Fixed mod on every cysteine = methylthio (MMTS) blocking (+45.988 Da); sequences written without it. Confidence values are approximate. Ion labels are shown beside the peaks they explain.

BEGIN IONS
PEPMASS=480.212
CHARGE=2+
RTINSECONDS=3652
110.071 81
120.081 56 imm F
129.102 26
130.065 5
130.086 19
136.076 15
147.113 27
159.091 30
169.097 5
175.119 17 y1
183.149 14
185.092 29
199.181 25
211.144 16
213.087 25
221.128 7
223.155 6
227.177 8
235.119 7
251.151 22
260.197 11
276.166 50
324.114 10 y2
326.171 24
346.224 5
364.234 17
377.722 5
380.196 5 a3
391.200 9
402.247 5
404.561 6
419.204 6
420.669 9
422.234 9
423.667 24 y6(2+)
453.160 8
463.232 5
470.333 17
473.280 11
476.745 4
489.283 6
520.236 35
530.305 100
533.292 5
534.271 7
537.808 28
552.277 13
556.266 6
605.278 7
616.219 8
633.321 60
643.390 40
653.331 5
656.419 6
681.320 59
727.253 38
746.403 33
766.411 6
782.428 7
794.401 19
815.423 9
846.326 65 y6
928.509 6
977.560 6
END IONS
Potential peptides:
- LFM[Oxidation]EVCR	85%
- anything else	15%
Modified residues: oxidation on M3
Calculated monoisotopic mass: 958.4075 Da
Share of listed intensity explained: 14%
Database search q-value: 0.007

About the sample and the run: The biological material was derived from Rattus norvegicus. Conditions of this sample: strain: BXH6 recombinant inbred; material: liver; genotype: Tuft1 nonsense mutant. Proteolytic enzyme: trypsin. Fragmentation by HCD; spectra measured on Orbitrap Exploris 480.